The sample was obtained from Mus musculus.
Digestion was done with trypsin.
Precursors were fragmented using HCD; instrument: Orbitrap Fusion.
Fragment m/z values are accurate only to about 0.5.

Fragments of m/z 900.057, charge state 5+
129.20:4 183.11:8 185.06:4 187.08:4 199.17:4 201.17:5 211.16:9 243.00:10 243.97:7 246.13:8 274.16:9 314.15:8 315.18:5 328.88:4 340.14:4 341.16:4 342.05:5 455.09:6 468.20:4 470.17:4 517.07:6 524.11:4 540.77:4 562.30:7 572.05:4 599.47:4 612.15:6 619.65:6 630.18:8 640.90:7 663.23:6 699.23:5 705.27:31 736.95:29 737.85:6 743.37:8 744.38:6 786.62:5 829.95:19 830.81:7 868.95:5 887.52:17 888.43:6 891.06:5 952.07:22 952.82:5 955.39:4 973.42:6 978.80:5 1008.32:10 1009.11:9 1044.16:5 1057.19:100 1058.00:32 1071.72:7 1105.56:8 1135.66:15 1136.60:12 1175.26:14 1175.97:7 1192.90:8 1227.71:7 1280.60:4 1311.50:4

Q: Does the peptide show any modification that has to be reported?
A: No.

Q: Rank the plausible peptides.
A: SWQDLIETPLTSSGLHYLQTLPLEDSVFSDSAAISPEHRR [0.99]

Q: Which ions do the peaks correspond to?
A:
  468.20 y3
  562.30 y10++
  829.95 y15++
  887.52 y16++
  952.07 y17++
  1057.19 y19++
  1175.26 y32+++
  274.16 b2
  517.07 b4
  630.18 b5
  743.37 b6
  973.42 b8
  1192.90 b21++
  314.15 y2-NH3
  955.39 b8-H2O
  246.13 a2
  736.95 y13++ or y20-H2O+++

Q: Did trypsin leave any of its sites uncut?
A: 1 (after R39).

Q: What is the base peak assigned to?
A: You are looking at y19++ at m/z 1057.19, which corresponds to the last 19 residues (PLEDSVFSDSAAISPEHRR), charge 2+.